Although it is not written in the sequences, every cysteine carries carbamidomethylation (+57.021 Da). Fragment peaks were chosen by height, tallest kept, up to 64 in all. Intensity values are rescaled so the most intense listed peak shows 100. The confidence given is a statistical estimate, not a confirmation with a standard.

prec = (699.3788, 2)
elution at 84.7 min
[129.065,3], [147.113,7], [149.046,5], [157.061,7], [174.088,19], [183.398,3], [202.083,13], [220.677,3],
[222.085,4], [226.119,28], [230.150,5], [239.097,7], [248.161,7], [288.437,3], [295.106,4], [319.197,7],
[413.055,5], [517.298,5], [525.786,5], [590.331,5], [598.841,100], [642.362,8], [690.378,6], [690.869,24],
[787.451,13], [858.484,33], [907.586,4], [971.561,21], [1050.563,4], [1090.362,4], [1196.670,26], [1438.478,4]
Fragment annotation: 147.113 = y1, 174.088 = a2, 202.083 = b2, 226.119 = int(PQ), 230.150 = y2-H2O, 248.161 = y2, 319.197 = y3, 517.298 = y5, 590.331 = y11-NH3 2+, 598.841 = y11 2+, 642.362 = y12 2+, 690.378 = precursor-H2O 2+, 690.869 = precursor-NH3 2+, 787.451 = y7, 858.484 = y8, 971.561 = y9, 1196.670 = y11
Rank 1: NSPQLANRPTATK [confident, 99%]
Modified residues: none; Cleavages seen: 9 of 12; Observed mass: 1396.743 Da

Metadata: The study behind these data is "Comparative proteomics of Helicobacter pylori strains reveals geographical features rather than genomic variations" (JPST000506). Sample details: organism: Helicobacter pylori. Digestion was done with trypsin.